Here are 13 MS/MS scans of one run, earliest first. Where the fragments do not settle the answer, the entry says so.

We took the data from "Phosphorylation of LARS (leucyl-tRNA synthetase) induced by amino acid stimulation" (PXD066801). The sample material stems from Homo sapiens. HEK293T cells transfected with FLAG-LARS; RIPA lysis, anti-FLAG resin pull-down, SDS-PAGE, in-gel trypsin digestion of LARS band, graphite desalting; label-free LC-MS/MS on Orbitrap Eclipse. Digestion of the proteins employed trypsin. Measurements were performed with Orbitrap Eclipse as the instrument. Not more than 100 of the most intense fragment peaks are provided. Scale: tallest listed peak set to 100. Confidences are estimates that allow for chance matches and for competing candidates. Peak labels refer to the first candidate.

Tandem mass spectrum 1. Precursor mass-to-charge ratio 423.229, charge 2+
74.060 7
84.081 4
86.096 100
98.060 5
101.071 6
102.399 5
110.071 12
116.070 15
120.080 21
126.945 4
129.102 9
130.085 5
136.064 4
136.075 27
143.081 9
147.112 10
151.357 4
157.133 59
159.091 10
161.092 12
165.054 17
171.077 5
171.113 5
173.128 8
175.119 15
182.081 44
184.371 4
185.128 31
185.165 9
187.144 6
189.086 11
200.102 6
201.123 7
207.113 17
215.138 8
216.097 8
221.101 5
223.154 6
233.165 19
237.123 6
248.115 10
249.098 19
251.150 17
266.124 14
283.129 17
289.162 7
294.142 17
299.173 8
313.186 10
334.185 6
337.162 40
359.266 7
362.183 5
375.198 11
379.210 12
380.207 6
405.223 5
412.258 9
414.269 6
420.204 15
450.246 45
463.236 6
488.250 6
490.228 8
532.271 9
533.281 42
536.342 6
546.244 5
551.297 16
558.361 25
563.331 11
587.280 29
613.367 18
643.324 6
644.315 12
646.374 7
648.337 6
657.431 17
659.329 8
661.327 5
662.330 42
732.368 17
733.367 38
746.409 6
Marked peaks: 182.081 (y1+) | 283.129 (y2+) | 661.327 (y5+) | 732.368 (y6+) | 185.128 (b2+) | 313.186 (b3+) | 450.246 (b4+) | 563.331 (b5+) | 643.324 (y5-H2O+) | 646.374 (b6-H2O+) | 157.133 (a2+) | 337.162 (internal-AQH) | 379.210 (internal-QHI) | 74.060 (imm T) | 86.096 (imm L/I) | 101.071 (imm Q) | 110.071 (imm H) | 136.075 (imm Y)
Candidate sequences:
- LAQHITY	secure, 98%
Chemical formula: C39H60N10O11

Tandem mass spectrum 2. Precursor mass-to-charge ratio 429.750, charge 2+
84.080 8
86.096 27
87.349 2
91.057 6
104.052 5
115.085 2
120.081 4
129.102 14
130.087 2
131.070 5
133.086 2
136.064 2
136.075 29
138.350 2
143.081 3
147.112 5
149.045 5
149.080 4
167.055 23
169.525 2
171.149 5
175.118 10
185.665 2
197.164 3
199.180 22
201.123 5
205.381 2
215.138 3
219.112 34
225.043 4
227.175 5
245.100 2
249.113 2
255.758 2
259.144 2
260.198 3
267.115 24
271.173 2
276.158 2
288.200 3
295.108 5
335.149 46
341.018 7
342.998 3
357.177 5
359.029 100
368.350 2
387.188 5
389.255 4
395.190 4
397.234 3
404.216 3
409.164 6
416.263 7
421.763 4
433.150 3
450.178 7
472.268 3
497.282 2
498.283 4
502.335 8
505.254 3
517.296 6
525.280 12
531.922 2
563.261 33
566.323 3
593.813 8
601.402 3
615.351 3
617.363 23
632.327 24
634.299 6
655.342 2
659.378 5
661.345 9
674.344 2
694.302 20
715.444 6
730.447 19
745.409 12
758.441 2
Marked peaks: 147.112 (y1+) | 276.158 (y2+) | 404.216 (y3+) | 517.296 (y4+) | 632.327 (y5+) | 745.409 (y6+) | 227.175 (b2+) | 129.102 (y1-H2O+) | 130.087 (y1-NH3+) | 387.188 (y3-NH3+) | 566.323 (b5-NH3+) | 199.180 (a2+) | 84.080 (imm K-NH3) | 86.096 (imm L/I)
Candidate sequences:
- LLDIQEK	uncertain, 45%
- IIDIQEK	uncertain, 45%

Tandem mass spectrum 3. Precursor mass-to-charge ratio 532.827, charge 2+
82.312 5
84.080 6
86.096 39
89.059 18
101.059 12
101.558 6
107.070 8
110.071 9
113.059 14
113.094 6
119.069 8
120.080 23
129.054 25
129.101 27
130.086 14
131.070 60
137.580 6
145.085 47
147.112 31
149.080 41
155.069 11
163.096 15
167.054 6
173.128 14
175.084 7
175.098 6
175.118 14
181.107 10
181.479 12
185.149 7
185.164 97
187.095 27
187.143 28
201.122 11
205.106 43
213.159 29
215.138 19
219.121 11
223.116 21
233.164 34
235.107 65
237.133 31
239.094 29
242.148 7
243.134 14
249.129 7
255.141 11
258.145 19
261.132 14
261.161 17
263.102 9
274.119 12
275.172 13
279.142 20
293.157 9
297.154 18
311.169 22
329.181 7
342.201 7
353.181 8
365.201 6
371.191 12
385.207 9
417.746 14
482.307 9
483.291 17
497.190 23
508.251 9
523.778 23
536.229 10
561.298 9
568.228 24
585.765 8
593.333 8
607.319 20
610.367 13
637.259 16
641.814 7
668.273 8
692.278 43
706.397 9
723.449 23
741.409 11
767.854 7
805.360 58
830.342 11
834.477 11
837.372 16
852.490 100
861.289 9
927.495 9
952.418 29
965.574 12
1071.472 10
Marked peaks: 147.112 (y1+) | 482.307 (y4+) | 610.367 (y5+) | 723.449 (y6+) | 852.490 (y7+) | 965.574 (y8+) | 483.291 (y8++) | 213.159 (b2+) | 342.201 (b3+) | 129.101 (y1-H2O+) | 130.086 (y1-NH3+) | 593.333 (y5-NH3+) | 834.477 (y7-H2O+) | 417.746 (y7-H2O++) | 185.164 (a2+) | 353.181 (internal-ELQ-H2O) | 371.191 (internal-ELQ) | 508.251 (internal-ELQH) | 84.080 (imm K-NH3) | 86.096 (imm L/I) | 110.071 (imm H)
Candidate sequences:
- VIELQHVVK	secure, 99%
Chemical formula: C49H85N13O13 | Protein: Glutamine--tRNA ligase (QARS1, P47897) | Residues: 644-652 | Taxon: Homo sapiens

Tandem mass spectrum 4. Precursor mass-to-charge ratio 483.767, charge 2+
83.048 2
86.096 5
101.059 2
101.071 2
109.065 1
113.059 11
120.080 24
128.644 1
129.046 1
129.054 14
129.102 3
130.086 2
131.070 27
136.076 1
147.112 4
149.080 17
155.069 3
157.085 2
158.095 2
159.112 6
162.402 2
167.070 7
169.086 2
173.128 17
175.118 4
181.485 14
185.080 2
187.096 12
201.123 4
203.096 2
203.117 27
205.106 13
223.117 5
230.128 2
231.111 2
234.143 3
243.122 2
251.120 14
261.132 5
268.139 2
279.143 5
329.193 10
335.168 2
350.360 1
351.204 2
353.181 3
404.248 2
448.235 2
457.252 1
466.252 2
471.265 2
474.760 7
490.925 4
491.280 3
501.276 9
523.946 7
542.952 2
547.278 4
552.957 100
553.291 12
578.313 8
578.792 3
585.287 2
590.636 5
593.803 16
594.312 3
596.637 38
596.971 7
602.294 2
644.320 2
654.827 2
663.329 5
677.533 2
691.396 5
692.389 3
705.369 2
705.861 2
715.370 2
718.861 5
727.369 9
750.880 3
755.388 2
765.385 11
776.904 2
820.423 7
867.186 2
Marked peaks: 147.112 (y1+) | 234.143 (y2+) | 404.248 (y4+) | 491.280 (y5+) | 578.313 (y6+) | 691.396 (y7+) | 820.423 (b8+) | 129.102 (y1-H2O+) | 130.086 (y1-NH3+) | 602.294 (b6-H2O+) | 715.370 (b7-H2O+) | 101.071 (a1+) | 474.760 (p-H2O++) | 86.096 (imm L/I) | 120.080 (imm F)
Candidate sequences:
- QFISSGLSK	probable, 85%
Chemical formula: C43H71N11O14 | Protein: Aconitate hydratase, mitochondrial (ACO2, Q99798) | Residues: 109-117 | Taxon: Homo sapiens

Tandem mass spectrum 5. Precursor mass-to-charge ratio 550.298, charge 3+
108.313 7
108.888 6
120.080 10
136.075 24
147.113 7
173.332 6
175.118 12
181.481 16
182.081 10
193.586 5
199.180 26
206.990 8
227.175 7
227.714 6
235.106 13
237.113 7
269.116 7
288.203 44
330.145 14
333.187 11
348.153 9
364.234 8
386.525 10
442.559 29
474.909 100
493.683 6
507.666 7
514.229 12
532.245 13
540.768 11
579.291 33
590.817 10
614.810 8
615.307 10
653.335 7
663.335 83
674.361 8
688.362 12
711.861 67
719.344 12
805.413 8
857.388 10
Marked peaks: 175.118 (y1+) | 333.187 (y3+) | 579.291 (y10++) | 614.810 (y11++) | 663.335 (y12++) | 442.559 (y12+++) | 711.861 (y13++) | 474.909 (y13+++) | 227.175 (b2+) | 199.180 (a2+) | 120.080 (imm F) | 615.307 (y11++ isotope)
Candidate sequences:
- IIPPAPPRPDFDASR	probable, 90%
Chemical formula: C75H117N21O21 | Protein: Sorting nexin-6 (SNX6, Q9UNH7) | Residues: 90-104 | Taxon: Homo sapiens

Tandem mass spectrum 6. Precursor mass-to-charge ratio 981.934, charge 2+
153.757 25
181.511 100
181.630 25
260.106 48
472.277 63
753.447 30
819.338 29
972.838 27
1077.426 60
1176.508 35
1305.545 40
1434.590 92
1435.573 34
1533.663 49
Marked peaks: 819.338 (y7+) | 1077.426 (y9+) | 1176.508 (y10+) | 1305.545 (y11+) | 1434.590 (y12+) | 1533.663 (y13+) | 260.106 (internal-MQ)
Candidate sequences:
- GIMQVEEVEEEEDEAAR	probable, 90%
Chemical formula: C79H127N21O35S | Protein: Tubulin--tyrosine ligase-like protein 12 (TTLL12, Q14166) | Residues: 68-84 | Taxon: Homo sapiens

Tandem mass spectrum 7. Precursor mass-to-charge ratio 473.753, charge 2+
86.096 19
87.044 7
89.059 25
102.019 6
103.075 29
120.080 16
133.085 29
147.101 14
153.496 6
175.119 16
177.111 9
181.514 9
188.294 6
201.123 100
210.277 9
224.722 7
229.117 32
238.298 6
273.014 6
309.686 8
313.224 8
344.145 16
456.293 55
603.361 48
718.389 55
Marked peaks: 175.119 (y1+) | 456.293 (y4+) | 603.361 (y5+) | 718.389 (y6+) | 229.117 (b2+) | 344.145 (b3+) | 201.123 (a2+) | 86.096 (imm L/I) | 120.080 (imm F)
Candidate sequences:
- DLDFPALR	secure, 98%
Chemical formula: C43H67N11O13

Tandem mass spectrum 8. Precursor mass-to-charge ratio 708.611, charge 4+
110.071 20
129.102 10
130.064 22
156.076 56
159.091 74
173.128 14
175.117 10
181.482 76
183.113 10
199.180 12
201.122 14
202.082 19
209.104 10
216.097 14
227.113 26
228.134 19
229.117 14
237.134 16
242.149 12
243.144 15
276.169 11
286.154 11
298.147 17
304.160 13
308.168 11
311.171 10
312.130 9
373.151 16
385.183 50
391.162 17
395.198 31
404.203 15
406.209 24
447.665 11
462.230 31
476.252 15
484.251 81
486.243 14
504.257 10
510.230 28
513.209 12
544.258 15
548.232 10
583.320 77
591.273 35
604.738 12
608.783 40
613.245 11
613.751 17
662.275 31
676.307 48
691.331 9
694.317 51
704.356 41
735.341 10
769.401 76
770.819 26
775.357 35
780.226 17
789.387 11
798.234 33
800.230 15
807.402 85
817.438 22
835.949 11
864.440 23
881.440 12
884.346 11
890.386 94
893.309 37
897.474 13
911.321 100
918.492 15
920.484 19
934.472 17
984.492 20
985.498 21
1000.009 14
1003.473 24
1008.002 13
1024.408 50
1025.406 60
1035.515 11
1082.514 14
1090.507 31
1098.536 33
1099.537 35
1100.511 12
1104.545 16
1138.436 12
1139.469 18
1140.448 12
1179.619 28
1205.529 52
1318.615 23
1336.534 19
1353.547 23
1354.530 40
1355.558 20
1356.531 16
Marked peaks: 175.117 (y1+) | 276.169 (y2+) | 462.230 (y4+) | 591.273 (y5+) | 704.356 (y6+) | 817.438 (y7+) | 918.492 (y8+) | 243.144 (b2+) | 406.209 (b3+) | 864.440 (b15++) | 1008.002 (b17++) | 486.243 (b4-NH3+) | 159.091 (imm W)
Candidate sequences:
- NKYPALTKPENQDIDWTLLEGETR	probable, 90%
Chemical formula: C125H195N33O42 | Protein: Plastin-3 (PLS3, P13797) | Residues: 375-398 | Taxon: Homo sapiens

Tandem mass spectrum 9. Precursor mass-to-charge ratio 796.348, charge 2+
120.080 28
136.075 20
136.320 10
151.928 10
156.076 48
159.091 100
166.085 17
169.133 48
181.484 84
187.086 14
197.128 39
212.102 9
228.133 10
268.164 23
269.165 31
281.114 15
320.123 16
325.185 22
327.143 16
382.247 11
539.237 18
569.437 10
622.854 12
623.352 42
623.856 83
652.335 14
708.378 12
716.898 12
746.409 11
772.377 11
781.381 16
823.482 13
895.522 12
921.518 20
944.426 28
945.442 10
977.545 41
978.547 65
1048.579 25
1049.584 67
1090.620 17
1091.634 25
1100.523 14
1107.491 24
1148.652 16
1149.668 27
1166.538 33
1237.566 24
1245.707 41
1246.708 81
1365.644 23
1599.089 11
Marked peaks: 166.085 (y1+) | 281.114 (y2+) | 539.237 (b4+) | 652.335 (b5+) | 944.426 (b7+) | 1107.491 (b8+) | 320.123 (y3-H2O+) | 120.080 (imm F) | 136.075 (imm Y)
Candidate sequences:
- IC[Carbamidomethyl]HQIEYYFGDF	probable, 90%
Chemical formula: C75H98N16O21S | Protein: Lupus La protein (SSB, P05455) | Residues: 17-28 | Taxon: Homo sapiens

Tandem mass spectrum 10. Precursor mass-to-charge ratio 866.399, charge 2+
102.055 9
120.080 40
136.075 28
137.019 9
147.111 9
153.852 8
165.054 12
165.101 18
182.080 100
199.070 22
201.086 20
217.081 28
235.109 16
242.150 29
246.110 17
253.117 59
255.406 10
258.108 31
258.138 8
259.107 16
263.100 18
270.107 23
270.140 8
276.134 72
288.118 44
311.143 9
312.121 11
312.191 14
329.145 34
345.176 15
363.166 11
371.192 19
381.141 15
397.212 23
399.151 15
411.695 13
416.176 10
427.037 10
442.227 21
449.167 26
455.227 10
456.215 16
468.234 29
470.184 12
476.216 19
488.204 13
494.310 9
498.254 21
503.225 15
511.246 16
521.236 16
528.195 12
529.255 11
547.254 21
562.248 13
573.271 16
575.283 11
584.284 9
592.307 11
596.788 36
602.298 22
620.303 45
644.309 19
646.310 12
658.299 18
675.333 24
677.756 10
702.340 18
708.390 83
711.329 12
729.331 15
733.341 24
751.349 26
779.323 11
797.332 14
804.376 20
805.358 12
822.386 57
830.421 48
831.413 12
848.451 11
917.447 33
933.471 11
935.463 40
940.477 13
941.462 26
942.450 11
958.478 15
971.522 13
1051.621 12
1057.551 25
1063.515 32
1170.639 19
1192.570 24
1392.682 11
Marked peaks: 182.080 (y1+) | 253.117 (y2+) | 797.332 (y7+) | 276.134 (b2+) | 363.166 (b3+) | 521.236 (b5+) | 620.303 (b6+) | 751.349 (b7+) | 822.386 (b8+) | 935.463 (b9+) | 1063.515 (b10+) | 1192.570 (b11+) | 235.109 (y2-H2O+) | 779.323 (y7-H2O+) | 259.107 (b2-NH3+) | 503.225 (b5-H2O+) | 602.298 (b6-H2O+) | 733.341 (b7-H2O+) | 804.376 (b8-H2O+) | 805.358 (b8-NH3+) | 917.447 (b9-H2O+) | 592.307 (a6+) | 246.110 (internal-SSA) | 270.107 (internal-EAS-H2O) | 288.118 (internal-EAS) | 329.145 (internal-QEA) | 345.176 (internal-SSAV) | 371.192 (internal-LQE) | 416.176 (internal-QEAS) | 442.227 (internal-ALQE) | 102.055 (imm E) | 120.080 (imm F) | 136.075 (imm Y)
Candidate sequences:
- FQSSAVMALQEASEAY	secure, 99%
Chemical formula: C75H114N18O27S | Protein: Histone H3.2 (H3C15, Q71DI3) | Residues: 85-100 | Taxon: Homo sapiens

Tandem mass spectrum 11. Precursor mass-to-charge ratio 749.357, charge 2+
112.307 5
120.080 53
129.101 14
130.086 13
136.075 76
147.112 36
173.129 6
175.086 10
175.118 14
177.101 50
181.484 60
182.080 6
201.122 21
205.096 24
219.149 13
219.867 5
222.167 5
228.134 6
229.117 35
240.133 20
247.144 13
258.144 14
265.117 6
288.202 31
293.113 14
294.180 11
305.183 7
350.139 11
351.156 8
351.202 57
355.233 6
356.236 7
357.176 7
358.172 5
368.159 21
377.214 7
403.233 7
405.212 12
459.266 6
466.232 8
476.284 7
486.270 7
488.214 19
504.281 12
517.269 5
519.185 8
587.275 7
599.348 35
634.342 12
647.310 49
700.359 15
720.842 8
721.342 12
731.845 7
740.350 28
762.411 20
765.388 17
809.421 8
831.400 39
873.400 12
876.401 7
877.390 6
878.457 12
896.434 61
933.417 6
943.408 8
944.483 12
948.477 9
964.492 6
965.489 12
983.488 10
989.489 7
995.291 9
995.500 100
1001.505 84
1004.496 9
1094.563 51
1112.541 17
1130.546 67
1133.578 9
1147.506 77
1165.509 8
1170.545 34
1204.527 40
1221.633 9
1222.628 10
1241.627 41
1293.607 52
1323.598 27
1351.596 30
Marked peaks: 147.112 (y1+) | 294.180 (y2+) | 351.202 (y3+) | 488.214 (y4+) | 587.275 (y5+) | 700.359 (y6+) | 831.400 (y7+) | 944.483 (y8+) | 1001.505 (y9+) | 1130.546 (y10+) | 1293.607 (y11+) | 647.310 (y11++) | 720.842 (y12++) | 205.096 (b2+) | 368.159 (b3+) | 1147.506 (b10+) | 1204.527 (b11+) | 1351.596 (b12+) | 129.101 (y1-H2O+) | 130.086 (y1-NH3+) | 983.488 (y9-H2O+) | 1112.541 (y10-H2O+) | 177.101 (a2+) | 1323.598 (a12+) | 740.350 (p-H2O++) | 265.117 (internal-YE-CO) | 293.113 (internal-YE) | 120.080 (imm F) | 136.075 (imm Y) | 721.342 (y12++ isotope)
Candidate sequences:
- GFYEGIMLVDGFK with a sodium ion in place of a proton (+21.982 Da) (unlocalised)	probable, 90%
Protein: Leucine--tRNA ligase, cytoplasmic (LARS1, Q9P2J5) | Residues: 471-483 | Taxon: Homo sapiens

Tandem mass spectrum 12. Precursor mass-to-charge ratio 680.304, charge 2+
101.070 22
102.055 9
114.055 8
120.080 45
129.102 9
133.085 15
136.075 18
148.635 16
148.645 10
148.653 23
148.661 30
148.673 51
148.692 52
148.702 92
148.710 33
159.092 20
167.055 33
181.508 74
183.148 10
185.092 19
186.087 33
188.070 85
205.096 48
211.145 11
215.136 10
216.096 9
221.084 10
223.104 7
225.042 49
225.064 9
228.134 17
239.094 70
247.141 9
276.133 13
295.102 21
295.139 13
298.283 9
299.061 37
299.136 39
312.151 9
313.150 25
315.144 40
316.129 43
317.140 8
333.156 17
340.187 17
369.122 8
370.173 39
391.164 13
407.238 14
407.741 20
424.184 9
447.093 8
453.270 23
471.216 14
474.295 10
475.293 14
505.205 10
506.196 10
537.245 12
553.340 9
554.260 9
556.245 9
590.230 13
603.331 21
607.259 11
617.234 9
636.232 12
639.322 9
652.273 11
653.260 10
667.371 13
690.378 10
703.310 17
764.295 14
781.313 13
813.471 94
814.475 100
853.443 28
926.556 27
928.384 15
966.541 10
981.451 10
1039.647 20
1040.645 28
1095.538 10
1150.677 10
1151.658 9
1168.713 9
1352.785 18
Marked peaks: 205.096 (y1+) | 333.156 (y2+) | 276.133 (b2+) | 391.164 (b3+) | 505.205 (b4+) | 652.273 (b5+) | 781.313 (b6+) | 928.384 (b7+) | 315.144 (y2-H2O+) | 316.129 (y2-NH3+) | 764.295 (b6-NH3+) | 101.070 (imm Q) | 102.055 (imm E) | 120.080 (imm F) | 159.092 (imm W)
Candidate sequences:
- FQDNFEFVQW	probable, 90%
Chemical formula: C66H82N14O18 | Protein: Microtubule-associated protein RP/EB family member 1 (MAPRE1, Q15691) | Residues: 101-110 | Taxon: Homo sapiens

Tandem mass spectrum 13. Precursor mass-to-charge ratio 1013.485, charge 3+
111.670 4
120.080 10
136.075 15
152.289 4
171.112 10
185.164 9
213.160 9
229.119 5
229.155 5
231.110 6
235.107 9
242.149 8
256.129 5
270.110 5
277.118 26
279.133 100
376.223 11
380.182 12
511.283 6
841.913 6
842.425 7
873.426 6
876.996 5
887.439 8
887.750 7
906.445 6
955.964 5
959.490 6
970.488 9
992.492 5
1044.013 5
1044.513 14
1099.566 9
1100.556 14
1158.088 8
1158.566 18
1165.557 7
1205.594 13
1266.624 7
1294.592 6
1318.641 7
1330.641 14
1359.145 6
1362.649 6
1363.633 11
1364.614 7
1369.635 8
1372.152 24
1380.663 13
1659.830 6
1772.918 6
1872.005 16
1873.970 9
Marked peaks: 279.133 (y2+) | 380.182 (y3+) | 1205.594 (b11+) | 1318.641 (b12+) | 841.913 (b15++) | 906.445 (b16++) | 970.488 (b17++) | 1044.013 (b18++) | 1100.556 (b19++) | 1158.088 (b20++) | 1380.663 (b24++) | 1165.557 (y20-NH3++) | 1294.592 (y22-NH3++) | 1372.152 (b24-NH3++) | 229.119 (internal-LD) | 235.107 (internal-SF) | 242.149 (internal-QL) | 277.118 (internal-FE) | 120.080 (imm F) | 136.075 (imm Y)
Candidate sequences:
- KASFEEASNQLINHIEQFLDTNETPY	probable, 90%
Chemical formula: C134H200N34O47 | Protein: X-ray repair cross-complementing protein 5 (XRCC5, P13010) | Residues: 606-631 | Taxon: Homo sapiens